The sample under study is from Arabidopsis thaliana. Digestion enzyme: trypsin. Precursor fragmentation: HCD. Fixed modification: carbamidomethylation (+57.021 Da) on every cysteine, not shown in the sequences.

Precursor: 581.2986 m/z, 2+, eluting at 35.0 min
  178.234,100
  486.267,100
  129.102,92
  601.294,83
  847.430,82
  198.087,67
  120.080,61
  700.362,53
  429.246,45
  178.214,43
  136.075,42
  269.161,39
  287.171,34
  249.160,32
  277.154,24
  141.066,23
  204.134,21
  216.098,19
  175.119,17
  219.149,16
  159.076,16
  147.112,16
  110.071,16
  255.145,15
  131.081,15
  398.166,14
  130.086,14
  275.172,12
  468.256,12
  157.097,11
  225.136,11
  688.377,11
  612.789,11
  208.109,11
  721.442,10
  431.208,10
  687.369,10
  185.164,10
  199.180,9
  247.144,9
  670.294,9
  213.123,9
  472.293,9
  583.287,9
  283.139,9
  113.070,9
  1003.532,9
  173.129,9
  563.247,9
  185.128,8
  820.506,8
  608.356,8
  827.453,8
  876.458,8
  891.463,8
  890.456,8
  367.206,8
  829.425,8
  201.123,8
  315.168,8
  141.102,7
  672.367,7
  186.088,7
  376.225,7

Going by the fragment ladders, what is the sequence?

The 2+ precursor at m/z 581.2986 corresponds to a neutral mass of 1160.583 Da.

With water plus a proton (19.018) as the starting point, the y ladder from the C-terminus reads:
y1 147.112: +128.094 = K
y2 204.134: +57.022 = G
y3 275.172: +71.038 = A
y5 429.246: +154.074 = maybe G + P; order not shown
y6 486.267: +57.021 = G
y7 601.294: +115.027 = D
y8 700.362: +99.068 = V
y9 847.430: +147.068 = F
Last y -> MH+ (whole peptide): 314.16 = maybe K + W; order not shown

The b ions, taken from the N-terminus, build up from a proton (1.007):
b2 159.076: +158.069 = maybe A + S, or G + T; order not shown
b3 216.098: +57.022 = G
b4 315.168: +99.070 = V

Together the steps give (158.069 Da)GVFVDG(154.074 Da)AGK, with each open stretch written as its mass.

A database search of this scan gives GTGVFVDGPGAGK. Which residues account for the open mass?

GT accounts for the 158.069 gap (calc. 158.069).
PG accounts for the 154.074 gap (calc. 154.074).
Whole peptide: calculated 1160.583 Da, measured 1160.583.

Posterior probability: 0.99
Ions assigned: y_1 147.112, y_2 204.134, y_3 275.172, y_5 429.246, y_6 486.267, y_7 601.294, y_8 700.362, y_9 847.430, b_2 159.076, b_3 216.098, b_4 315.168, y_1-H2O 129.102, y_1-NH3 130.086, y_7-H2O 583.287, y_9-H2O 829.425, b_2-H2O 141.066, b_3-H2O 198.087, a_2 131.081, a_4 287.171, internal GV 157.097, internal GAG 186.088, internal VF-CO 219.149, internal VF 247.144, internal GPGA 283.139, F immonium 120.080